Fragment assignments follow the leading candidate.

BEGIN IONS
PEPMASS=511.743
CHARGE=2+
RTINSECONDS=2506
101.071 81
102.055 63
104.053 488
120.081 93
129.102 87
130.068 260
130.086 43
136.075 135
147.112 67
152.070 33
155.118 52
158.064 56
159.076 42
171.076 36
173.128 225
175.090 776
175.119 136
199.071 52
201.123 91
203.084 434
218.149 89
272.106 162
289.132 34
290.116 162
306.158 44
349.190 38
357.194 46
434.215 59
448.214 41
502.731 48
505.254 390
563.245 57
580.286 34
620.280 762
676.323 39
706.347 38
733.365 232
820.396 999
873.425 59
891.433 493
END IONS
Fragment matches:
ion	m/z
y7	820.40
a2	175.09
y5	620.28
y8	891.43
M immonium	104.05
b2	203.08
y4	505.25
y6	733.37
int(SI-CO)	173.13
b3	290.12
b3-H2O	272.11
y1	175.12
int(SI)	201.12
Q immonium	101.07
y8-H2O	873.43
y3	434.22
p-H2O(2+)	502.73
y2	306.16
int(AS)	159.08
y2-NH3	289.13
Call: MASIDAQMR, almost certain, 99%
Elemental formula: C40H71N13O14S2
Share of listed intensity explained: 81%
From protein: phosphoenolpyruvate carboxylase (AXG93_2442s1010, A0A176VE82)
Species: Marchantia polymorpha
Observed mass: 1021.471 Da

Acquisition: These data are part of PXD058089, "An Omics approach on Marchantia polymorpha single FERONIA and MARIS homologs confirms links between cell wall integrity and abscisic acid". The biological source of the sample is Marchantia polymorpha. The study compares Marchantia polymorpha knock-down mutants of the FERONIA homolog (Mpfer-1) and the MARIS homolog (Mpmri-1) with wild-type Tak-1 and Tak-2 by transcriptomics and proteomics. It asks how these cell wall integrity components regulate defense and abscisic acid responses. Experimental condition: run type: fraction series; material: thallus with rhizoids; pooled conditions: Tak-1, Tak-2, Mpfer-1, Mpmri-1; extract: strong cation exchange fractionation; fraction: SCX fraction 6. enzyme=trypsin. MS/MS on Q Exactive Plus, fragmentation by HCD.